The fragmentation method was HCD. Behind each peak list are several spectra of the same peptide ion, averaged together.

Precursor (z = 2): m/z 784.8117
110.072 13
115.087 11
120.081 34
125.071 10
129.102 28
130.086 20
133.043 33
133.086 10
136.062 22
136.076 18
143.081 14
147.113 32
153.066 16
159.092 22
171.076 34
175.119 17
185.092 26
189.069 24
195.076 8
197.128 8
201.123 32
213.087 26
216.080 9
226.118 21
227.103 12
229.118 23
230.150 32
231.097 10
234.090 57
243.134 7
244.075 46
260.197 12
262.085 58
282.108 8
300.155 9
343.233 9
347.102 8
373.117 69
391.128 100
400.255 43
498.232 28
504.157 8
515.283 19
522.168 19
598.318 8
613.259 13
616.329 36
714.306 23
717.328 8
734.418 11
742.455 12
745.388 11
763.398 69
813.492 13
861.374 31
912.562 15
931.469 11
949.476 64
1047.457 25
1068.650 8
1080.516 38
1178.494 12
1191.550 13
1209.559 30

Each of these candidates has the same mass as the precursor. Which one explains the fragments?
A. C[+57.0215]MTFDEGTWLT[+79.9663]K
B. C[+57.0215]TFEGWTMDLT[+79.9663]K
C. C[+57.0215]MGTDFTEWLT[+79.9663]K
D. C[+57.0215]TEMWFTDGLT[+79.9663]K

C[+57.0215]TEMWFTDGLT[+79.9663]K, listed as D.

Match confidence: secure
Explained peaks:
m/z 120.081: immonium F
m/z 129.102: y1-H2O
m/z 130.086: y1-NH3
m/z 133.043: a1
m/z 147.113: y1
m/z 159.092: immonium W
m/z 213.087: int. TE-H2O
m/z 230.150: y2-H3PO4
m/z 231.097: int. TE
m/z 234.090: a2
m/z 244.075: b2-H2O
m/z 262.085: b2
m/z 343.233: y3-H3PO4
m/z 373.117: b3-H2O
m/z 391.128: b3
m/z 400.255: y4-H3PO4
m/z 498.232: y4
m/z 504.157: b4-H2O
m/z 515.283: y5-H3PO4
m/z 522.168: b4
m/z 613.259: y5
m/z 616.329: y6-H3PO4
m/z 714.306: y6
m/z 763.398: y7-H3PO4
m/z 861.374: y7
m/z 949.476: y8-H3PO4
m/z 1047.457: y8
m/z 1080.516: y9-H3PO4
m/z 1178.494: y9
m/z 1209.559: y10-H3PO4